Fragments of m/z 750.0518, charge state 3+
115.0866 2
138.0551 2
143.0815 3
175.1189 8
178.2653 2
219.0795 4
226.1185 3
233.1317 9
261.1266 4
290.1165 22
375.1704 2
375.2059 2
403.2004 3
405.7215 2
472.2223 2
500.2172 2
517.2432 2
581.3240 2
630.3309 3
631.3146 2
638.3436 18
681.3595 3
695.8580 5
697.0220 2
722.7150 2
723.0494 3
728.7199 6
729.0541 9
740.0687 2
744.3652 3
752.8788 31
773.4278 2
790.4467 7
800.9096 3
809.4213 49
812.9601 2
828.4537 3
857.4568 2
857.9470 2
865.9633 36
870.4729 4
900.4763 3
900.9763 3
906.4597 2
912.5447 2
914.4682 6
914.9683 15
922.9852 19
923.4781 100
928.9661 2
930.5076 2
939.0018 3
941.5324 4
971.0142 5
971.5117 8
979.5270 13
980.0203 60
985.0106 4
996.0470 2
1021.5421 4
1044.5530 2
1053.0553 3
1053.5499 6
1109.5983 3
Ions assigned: 115.0866: a2, 143.0815: b2, 175.1189: y1, 219.0795: internal AM[Oxidation], 226.1185: b3-CH4SO, 233.1317: internal M[Oxidation]L-CO, 261.1266: internal M[Oxidation]L, 290.1165: b3, 375.2059: a4, 403.2004: b4, 500.2172: b5-H2O, 581.3240: y9++, 631.3146: b6, 638.3436: y10++, 695.8580: y11++, 728.7199: prec-CH4SO+++, 729.0541: prec-CH4SO+++ isotope, 752.8788: y12++, 790.4467: y6, 800.9096: y13-NH3++, 809.4213: y13++, 857.4568: y14-NH3++, 865.9633: y14++, 914.4682: y15-H2O++, 914.9683: y15-NH3++, 923.4781: y15++, 971.0142: y16-H2O++, 971.5117: y16-NH3++, 980.0203: y16++
Proposed peptides: {"AAM[Oxidation]LN[Deamidated]LINDNNTRPYILER": "80%", "AAM[Oxidation]LNLINDNNTRPYILER via the M+1 peak": "20%"}
The 1 Da shift has two readings: isotope or deamidation.

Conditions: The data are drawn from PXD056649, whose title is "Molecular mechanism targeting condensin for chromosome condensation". Sample organism: Saccharomyces cerevisiae. Purified proteins crosslinked with BS3 (or EDC/NHS), resolved by SDS-PAGE, bands reduced, alkylated, digested with GluC plus trypsin or trypsin only; EASY-Spray 50 cm C18 nanoLC, Orbitrap Fusion Lumos, high/high MS and MS2 in Orbitrap. Sample conditions: material: recombinant Sgo1 (350-590) with Ycg1 (6-932, delta 499-555)-Brn1 (384-529); treatment: BS3 crosslinking; extract: gel band, trypsin digest. Cleavage enzyme: trypsin. Mass spectrometer: Orbitrap Fusion Lumos.